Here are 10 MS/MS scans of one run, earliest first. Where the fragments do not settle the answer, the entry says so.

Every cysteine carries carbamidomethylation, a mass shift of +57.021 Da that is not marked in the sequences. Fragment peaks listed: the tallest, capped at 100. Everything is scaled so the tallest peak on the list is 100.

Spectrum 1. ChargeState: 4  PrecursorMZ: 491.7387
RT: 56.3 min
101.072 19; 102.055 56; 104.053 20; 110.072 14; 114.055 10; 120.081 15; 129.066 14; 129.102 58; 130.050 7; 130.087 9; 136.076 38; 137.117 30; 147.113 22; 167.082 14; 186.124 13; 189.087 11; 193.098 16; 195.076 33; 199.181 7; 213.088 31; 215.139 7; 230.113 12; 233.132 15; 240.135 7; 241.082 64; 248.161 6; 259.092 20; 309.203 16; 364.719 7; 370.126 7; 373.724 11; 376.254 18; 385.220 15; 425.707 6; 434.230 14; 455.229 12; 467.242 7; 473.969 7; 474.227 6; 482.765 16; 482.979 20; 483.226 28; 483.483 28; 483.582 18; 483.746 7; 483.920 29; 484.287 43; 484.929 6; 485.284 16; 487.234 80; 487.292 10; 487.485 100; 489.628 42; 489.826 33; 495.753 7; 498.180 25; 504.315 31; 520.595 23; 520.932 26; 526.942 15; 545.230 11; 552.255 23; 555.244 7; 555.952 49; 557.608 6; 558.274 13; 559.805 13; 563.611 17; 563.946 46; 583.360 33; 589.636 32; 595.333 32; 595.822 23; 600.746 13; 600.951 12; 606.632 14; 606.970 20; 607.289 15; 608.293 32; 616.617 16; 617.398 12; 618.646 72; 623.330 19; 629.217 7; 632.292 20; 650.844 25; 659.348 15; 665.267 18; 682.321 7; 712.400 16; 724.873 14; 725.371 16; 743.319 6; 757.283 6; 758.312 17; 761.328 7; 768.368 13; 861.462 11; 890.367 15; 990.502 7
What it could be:
  QEEEMQAKEDELQKTK | 99%
Mods: none | Elemental formula: C80H134N22O33S | Error: +2.7 ppm | Share of listed intensity explained: 40% | Species: Homo sapiens
Marked peaks:
ion	m/z
y1	147.113
y2	248.161
y3	376.254
y4	504.315
y5	617.398
y5²⁺	309.203
y6²⁺	373.724
y7	861.462
y8	990.502
y8²⁺	495.753
y9²⁺	559.805
y10²⁺	595.333
y11²⁺	659.348
y12²⁺	724.873
y12³⁺	483.582
y1-H2O	129.102
y1-NH3	130.087
y4-NH3	487.292
y6-H2O²⁺	364.719
y11-NH3²⁺	650.844
b2-NH3	241.082
b3-NH3	370.126
b4-H2O	498.180
b5-H2O	629.217
b6-H2O	757.283
b10-H2O²⁺	600.746
b11-H2O²⁺	665.267
a1	101.072
a2	230.113
parent-H2O⁴⁺	487.234
parent-NH3⁴⁺	487.485
imm E	102.055
imm M	104.053
y12³⁺ isotope	483.920
y12²⁺ isotope	725.371

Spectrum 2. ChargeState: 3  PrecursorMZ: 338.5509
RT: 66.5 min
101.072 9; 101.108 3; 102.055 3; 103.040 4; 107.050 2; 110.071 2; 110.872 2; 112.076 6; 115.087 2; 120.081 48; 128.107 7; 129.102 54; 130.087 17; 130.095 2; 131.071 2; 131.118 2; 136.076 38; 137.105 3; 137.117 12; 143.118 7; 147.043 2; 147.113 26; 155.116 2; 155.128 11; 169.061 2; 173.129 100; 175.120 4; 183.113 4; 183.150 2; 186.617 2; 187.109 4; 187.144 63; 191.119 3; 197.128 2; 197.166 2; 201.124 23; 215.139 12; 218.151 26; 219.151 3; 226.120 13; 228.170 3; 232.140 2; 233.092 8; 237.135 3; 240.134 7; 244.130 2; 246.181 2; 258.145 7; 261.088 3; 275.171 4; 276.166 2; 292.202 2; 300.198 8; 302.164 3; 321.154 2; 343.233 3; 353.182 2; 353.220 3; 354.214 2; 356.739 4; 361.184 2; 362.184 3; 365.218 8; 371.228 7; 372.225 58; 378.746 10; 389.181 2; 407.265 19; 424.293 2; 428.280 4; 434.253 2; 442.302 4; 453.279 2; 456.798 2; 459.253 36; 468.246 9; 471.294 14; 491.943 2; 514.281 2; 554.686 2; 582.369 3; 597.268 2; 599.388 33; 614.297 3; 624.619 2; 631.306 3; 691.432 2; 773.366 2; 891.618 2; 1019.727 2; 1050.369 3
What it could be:
  TVTIKVPQK | 99%
Mods: none | Elemental formula: C46H84N12O13 | Error: +2.7 ppm | Share of listed intensity explained: 47% | Species: Homo sapiens
Marked peaks:
ion	m/z
y1	147.113
y2	275.171
y3	372.225
y3²⁺	186.617
y4	471.294
y5	599.388
y5²⁺	300.198
y6²⁺	356.739
y7²⁺	407.265
y8²⁺	456.798
b2	201.124
y1-H2O	129.102
y1-NH3	130.087
y2-NH3	258.145
y3-H2O	354.214
b2-H2O	183.113
a2	173.129
TIK internal	343.233
VTIK internal	442.302
imm Q	101.072
imm K	101.108

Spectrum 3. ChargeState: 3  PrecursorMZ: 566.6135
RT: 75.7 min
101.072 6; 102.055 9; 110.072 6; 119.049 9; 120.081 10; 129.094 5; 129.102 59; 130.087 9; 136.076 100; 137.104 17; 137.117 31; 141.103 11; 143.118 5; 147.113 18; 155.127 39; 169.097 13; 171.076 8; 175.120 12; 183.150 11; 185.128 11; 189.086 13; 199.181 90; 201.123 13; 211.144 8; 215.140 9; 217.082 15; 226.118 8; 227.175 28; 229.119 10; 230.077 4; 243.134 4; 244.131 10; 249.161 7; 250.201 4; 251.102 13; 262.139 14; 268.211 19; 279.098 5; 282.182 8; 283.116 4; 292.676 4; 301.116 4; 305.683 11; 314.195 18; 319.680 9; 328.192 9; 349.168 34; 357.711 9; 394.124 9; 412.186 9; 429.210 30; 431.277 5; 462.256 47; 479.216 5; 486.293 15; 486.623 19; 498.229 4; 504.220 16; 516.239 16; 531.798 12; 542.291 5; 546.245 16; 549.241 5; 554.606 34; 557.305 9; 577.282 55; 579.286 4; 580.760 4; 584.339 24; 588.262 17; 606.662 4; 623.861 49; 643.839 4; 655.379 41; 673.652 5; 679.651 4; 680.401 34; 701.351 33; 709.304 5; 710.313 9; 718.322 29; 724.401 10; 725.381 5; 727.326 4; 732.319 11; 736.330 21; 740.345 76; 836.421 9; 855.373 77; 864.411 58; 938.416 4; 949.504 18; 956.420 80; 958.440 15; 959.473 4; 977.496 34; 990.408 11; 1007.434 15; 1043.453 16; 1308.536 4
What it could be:
  LIKN[Deamidated]NASTDYDLSDK | 55%
  LIKNN[Deamidated]ASTDYDLSDK | 45%
Species: Homo sapiens
Marked peaks for the first candidate:
ion	m/z
y1	147.113
y2	262.139
y3	349.168
y4	462.256
y5	577.282
y6	740.345
y7	855.373
y8	956.420
y9	1043.453
y13²⁺	736.330
b2	227.175
b5	584.339
b5²⁺	292.676
b6	655.379
b6²⁺	328.192
y1-H2O	129.102
y1-NH3	130.087
y2-H2O	244.131
y8-H2O	938.416
y13-H2O²⁺	727.326
b6-NH3²⁺	319.680
b7-H2O	724.401
b7-NH3	725.381
a2	199.181
ST-H2O internal	171.076
ST internal	189.086
LS internal	201.123
TD internal	217.082
DL internal	229.119
N[Deamidated]N internal	230.077
DY-CO internal	251.102
DY internal	279.098
N[Deamidated]NA internal	301.116
DYD internal	394.124
KN[Deamidated]NA internal	429.210
YDLS internal	479.216
imm Y	136.076

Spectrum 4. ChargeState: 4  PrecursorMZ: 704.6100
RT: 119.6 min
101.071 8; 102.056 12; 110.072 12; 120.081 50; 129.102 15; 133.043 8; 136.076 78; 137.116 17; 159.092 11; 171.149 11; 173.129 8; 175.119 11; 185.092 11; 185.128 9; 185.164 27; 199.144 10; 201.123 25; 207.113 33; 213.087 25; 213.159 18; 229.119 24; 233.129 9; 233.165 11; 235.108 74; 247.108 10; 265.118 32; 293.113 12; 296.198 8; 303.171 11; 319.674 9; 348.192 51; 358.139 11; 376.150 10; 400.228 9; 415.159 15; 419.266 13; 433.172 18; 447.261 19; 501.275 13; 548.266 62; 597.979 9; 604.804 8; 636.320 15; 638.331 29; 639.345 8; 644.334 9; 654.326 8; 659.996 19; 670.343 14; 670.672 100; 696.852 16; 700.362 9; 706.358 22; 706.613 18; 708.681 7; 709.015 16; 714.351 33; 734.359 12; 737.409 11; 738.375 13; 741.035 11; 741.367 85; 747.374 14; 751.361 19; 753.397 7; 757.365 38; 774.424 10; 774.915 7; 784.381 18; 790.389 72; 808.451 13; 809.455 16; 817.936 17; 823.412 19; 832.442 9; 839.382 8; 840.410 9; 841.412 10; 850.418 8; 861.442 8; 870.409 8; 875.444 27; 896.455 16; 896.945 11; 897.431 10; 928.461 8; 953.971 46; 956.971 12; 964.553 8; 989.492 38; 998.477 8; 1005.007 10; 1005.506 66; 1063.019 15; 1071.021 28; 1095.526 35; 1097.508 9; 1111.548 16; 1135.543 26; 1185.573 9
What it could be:
  YALVVEYAN[Deamidated]EDARQEVGVAVHTPQR | 50%
  YALVVEYANEDARQ[Deamidated]EVGVAVHTPQR | 50%
Species: Homo sapiens
Marked peaks for the first candidate:
ion	m/z
y1	175.119
y3	400.228
y4	501.275
y5	638.331
y5²⁺	319.674
y6	737.409
y7	808.451
y8³⁺	303.171
y14²⁺	774.424
y16²⁺	896.455
y16³⁺	597.979
y17²⁺	953.971
y17³⁺	636.320
y18²⁺	989.492
y18³⁺	659.996
y19²⁺	1071.021
y19³⁺	714.351
y20²⁺	1135.543
y20³⁺	757.365
y21³⁺	790.389
y22³⁺	823.412
b2	235.108
b3	348.192
b4	447.261
a2	207.113
a4	419.266
imm Q	101.071
imm E	102.056
imm H	110.072
imm Y	136.076

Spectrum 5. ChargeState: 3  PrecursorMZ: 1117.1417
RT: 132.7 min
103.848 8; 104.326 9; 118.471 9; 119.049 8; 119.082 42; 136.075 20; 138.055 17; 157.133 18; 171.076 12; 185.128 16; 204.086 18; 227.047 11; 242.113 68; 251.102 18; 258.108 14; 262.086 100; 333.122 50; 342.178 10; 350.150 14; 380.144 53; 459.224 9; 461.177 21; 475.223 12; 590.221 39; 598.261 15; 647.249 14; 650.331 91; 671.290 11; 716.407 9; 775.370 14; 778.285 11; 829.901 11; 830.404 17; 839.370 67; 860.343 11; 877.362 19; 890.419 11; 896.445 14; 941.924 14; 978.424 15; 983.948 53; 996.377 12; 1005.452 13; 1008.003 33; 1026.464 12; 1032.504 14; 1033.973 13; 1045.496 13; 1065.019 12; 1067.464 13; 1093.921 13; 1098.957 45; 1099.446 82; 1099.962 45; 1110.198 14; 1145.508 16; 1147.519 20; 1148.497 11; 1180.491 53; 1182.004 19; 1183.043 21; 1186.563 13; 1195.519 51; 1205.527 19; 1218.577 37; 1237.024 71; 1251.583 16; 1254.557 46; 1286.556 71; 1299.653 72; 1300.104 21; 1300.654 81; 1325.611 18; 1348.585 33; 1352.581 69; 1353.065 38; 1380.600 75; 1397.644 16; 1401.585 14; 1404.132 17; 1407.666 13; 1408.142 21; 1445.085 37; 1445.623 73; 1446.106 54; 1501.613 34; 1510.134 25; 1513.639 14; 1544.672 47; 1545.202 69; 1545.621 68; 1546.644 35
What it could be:
  TCAQEGMVLYGWTDHSACSPVCPAGM[Oxidation]EYR | 90%
Mods: oxidation on M26 | Elemental formula: C140H209N39O47S5 | Error: +7.9 ppm | Share of listed intensity explained: 34% | Species: Homo sapiens
Marked peaks:
ion	m/z
y5	671.290
y7	839.370
y10	1195.519
y10²⁺	598.261
y13	1513.639
y19²⁺	1098.957
y20²⁺	1180.491
y21²⁺	1237.024
y22²⁺	1286.556
y24²⁺	1380.600
y25²⁺	1445.085
y27²⁺	1544.672
b2	262.086
b3	333.122
b4	461.177
b5	590.221
b6	647.249
b7	778.285
b8	877.362
y7-CH4SO	775.370
y22-CH4SO²⁺	1254.557
y24-CH4SO²⁺	1348.585
b8-NH3	860.343
imm Y	136.075

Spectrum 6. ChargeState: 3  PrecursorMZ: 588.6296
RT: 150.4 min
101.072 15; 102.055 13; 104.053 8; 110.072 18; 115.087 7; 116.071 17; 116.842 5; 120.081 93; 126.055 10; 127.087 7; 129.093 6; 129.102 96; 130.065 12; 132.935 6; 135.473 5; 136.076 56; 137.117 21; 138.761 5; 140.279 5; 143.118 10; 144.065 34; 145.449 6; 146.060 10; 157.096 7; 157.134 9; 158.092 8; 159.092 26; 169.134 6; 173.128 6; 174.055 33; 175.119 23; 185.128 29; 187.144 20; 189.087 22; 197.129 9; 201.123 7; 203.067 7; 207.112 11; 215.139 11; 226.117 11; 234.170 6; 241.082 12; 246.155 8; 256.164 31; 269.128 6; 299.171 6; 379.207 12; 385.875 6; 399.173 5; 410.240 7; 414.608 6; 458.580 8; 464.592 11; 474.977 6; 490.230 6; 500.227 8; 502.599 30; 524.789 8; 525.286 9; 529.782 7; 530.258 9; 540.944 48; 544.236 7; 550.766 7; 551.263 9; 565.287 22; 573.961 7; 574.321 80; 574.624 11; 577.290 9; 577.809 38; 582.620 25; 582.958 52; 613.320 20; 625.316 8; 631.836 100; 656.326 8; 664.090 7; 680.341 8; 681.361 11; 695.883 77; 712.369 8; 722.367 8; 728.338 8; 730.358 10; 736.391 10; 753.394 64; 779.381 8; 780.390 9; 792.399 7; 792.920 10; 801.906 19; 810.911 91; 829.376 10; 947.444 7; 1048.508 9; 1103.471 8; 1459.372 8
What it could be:
  [Acetyl]-TDDKDVLRDVWFGR | 99%
Mods: acetylation on the N-terminus | Elemental formula: C78H118N22O25 | Error: +1.8 ppm | Share of listed intensity explained: 49% | Species: Homo sapiens
Marked peaks:
ion	m/z
y1	175.119
y3	379.207
y4	565.287
y6	779.381
y8²⁺	524.789
y9²⁺	574.321
y10²⁺	631.836
y11²⁺	695.883
y12²⁺	753.394
y12³⁺	502.599
y13²⁺	810.911
y13³⁺	540.944
b1	144.065
b9²⁺	550.766
y1-NH3	158.092
y13-H2O²⁺	801.906
b2-H2O	241.082
a1	116.071
parent-H2O³⁺	582.620
parent-NH3³⁺	582.958
imm F	120.081
imm W	159.092
y8²⁺ isotope	525.286

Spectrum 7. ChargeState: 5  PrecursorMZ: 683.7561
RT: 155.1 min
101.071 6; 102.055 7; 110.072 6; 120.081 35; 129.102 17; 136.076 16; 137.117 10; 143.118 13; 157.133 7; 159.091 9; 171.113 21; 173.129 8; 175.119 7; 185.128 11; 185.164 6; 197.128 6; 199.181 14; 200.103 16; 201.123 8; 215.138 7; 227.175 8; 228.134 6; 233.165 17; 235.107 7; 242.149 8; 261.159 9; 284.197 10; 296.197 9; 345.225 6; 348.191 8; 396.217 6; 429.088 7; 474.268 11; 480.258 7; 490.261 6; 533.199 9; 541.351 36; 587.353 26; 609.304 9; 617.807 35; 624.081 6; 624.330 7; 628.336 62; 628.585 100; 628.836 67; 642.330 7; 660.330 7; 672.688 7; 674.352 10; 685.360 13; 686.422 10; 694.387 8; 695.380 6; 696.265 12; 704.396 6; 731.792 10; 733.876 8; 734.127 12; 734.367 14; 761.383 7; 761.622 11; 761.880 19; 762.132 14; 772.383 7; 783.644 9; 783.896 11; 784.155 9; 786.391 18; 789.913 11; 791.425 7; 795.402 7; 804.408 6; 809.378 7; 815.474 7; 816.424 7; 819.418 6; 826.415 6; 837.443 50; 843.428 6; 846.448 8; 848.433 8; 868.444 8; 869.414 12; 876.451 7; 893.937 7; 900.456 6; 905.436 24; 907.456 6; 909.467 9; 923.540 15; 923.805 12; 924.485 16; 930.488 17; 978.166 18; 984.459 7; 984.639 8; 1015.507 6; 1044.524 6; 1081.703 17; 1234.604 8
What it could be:
  IGLAQYSGDPRIEWHLNAFSTKDEVIEAVR | 99%
Mods: none | Elemental formula: C153H236N42O47 | Error: +2.1 ppm | Share of listed intensity explained: 28% | Species: Homo sapiens
Marked peaks:
ion	m/z
y1	175.119
y3	345.225
y4	474.268
y5	587.353
y6	686.422
y7	815.474
y8	930.488
y14²⁺	789.913
y15²⁺	846.448
y21³⁺	837.443
y24³⁺	923.805
y25³⁺	978.166
y27³⁺	1044.524
b2	171.113
b3	284.197
b9	905.436
b21³⁺	786.391
a2	143.118
GLA internal	242.149
imm Q	101.071
imm E	102.055
imm H	110.072
imm F	120.081
imm Y	136.076
imm W	159.091

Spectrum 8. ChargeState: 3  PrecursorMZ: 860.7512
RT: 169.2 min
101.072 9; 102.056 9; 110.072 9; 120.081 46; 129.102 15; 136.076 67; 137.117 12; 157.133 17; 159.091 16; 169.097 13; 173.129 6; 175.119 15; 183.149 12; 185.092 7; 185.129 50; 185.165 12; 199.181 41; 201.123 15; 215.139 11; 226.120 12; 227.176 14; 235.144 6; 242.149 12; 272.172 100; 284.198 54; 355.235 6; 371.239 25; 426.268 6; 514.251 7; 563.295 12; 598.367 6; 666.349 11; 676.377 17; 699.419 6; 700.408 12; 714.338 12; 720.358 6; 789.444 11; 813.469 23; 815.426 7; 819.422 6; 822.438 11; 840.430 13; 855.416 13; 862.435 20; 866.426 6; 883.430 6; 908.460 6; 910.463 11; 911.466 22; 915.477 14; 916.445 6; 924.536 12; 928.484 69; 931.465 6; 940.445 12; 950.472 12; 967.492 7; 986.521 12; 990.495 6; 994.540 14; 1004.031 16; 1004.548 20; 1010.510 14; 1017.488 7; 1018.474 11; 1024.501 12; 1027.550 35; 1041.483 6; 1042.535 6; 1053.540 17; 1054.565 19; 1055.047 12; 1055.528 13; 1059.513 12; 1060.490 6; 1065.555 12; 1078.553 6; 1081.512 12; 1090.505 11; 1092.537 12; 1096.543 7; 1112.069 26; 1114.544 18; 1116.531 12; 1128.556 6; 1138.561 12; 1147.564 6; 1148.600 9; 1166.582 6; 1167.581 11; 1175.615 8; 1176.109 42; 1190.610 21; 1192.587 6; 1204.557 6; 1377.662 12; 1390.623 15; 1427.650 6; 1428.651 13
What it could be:
  ALVIGGEACM[Oxidation]WGEYVDNTNLVPR | 99%
Mods: oxidation on M10 | Elemental formula: C112H174N30O36S2 | Error: +6.6 ppm | Share of listed intensity explained: 39% | Species: Homo sapiens
Marked peaks:
ion	m/z
y1	175.119
y2	272.172
y3	371.239
y5	598.367
y6	699.419
y7	813.469
y8	928.484
y9	1027.550
y10	1190.610
y14²⁺	855.416
b2	185.129
b3	284.198
b10	1018.474
b11	1204.557
b13	1390.623
y8-H2O	910.463
y8-NH3	911.466
y9-NH3	1010.510
a2	157.133
imm E	102.056
imm Y	136.076
imm W	159.091

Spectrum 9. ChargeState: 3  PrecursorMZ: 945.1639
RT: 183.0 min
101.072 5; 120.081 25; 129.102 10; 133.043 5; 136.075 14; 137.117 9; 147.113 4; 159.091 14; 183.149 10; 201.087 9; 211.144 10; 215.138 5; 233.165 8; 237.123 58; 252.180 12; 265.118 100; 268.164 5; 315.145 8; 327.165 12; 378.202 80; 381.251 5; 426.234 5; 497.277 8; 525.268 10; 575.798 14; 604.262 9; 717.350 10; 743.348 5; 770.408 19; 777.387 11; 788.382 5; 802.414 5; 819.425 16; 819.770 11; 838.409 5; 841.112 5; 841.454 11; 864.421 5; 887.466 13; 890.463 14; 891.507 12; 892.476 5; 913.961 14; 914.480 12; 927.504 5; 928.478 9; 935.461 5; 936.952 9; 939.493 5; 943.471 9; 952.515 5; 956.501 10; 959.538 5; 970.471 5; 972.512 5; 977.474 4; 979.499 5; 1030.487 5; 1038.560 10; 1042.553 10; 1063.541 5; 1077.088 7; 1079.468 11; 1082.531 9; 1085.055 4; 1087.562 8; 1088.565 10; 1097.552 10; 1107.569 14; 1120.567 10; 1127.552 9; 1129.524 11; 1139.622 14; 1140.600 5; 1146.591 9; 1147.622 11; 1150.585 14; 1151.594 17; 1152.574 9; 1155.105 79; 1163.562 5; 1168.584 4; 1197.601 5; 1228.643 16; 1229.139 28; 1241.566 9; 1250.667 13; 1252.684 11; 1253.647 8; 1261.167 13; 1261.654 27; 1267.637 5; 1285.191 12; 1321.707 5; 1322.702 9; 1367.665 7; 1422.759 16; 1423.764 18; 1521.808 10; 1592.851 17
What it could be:
  TYLFPETEFIAVTAYQNDKITQLK | 90%
Mods: none | Elemental formula: C132H201N29O40 | Error: +4.0 ppm | Share of listed intensity explained: 47% | Species: Homo sapiens
Marked peaks:
ion	m/z
y1	147.113
y8	959.538
y10	1250.667
y11	1321.707
y12	1422.759
y13	1521.808
y14	1592.851
y20²⁺	1155.105
y21²⁺	1228.643
y21³⁺	819.425
y22²⁺	1285.191
b2	265.118
b3	378.202
b4	525.268
y1-H2O	129.102
y19-H2O²⁺	1097.552
y20-NH3²⁺	1146.591
a2	237.123
a4	497.277
parent-NH3³⁺	939.493
PETEF internal	604.262
imm Q	101.072
imm F	120.081
imm Y	136.075
y21²⁺ isotope	1229.139
y12 isotope	1423.764

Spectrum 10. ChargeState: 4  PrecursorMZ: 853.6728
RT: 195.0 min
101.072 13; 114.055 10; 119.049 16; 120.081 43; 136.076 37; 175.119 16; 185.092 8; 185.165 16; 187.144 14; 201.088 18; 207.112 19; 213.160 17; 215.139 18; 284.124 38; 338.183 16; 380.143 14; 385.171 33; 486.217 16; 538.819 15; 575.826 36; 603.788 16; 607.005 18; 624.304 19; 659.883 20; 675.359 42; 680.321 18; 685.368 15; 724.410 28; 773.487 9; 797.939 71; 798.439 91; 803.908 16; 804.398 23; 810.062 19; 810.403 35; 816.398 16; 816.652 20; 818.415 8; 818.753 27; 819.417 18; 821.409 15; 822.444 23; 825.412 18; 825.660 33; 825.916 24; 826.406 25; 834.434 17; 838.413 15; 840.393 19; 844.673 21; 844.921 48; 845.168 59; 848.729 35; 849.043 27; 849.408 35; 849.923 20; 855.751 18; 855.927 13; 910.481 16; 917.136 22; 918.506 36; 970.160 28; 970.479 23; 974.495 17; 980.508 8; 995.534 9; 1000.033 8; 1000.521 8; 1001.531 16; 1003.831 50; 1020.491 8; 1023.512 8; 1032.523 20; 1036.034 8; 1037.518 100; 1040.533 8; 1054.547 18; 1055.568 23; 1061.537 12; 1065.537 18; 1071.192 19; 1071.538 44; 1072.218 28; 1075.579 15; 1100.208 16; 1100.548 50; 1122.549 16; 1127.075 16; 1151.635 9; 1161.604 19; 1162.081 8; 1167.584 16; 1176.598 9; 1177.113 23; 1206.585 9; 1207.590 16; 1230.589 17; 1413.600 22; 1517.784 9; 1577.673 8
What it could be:
  [Acetyl]-ASTTTCTRFTDEYQLFEELGKGAFSVVRR | 90%
Mods: acetylation on the N-terminus | Elemental formula: C149H231N41O49S | Error: +1.6 ppm | Share of listed intensity explained: 41% | Species: Homo sapiens
Marked peaks:
ion	m/z
y1	175.119
y10²⁺	538.819
y12²⁺	659.883
y13²⁺	724.410
y14²⁺	797.939
y16²⁺	918.506
y17²⁺	1000.033
y24³⁺	970.160
y25³⁺	1003.831
y26³⁺	1037.518
y27³⁺	1071.192
y28³⁺	1100.208
y28⁴⁺	825.412
b1	114.055
b2	201.088
b12	1413.600
y18-H2O²⁺	1055.568
b3-H2O	284.124
b4-H2O	385.171
b5-H2O	486.217
parent-NH3⁴⁺	849.408
imm Q	101.072
imm F	120.081
imm Y	136.076
y14²⁺ isotope	798.439
y28⁴⁺ isotope	825.660
y28⁴⁺ 2nd isotope	825.916
y28³⁺ isotope	1100.548

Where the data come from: The material is from Homo sapiens. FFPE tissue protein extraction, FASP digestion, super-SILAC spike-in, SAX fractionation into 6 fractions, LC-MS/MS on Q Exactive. Conditions of this sample: material: FFPE prostate tissue; extract: whole cell protein extract; method: super-SILAC spike-in, SAX fractionation, Q Exactive. The proteins had been digested by trypsin. Fragmentation method: HCD.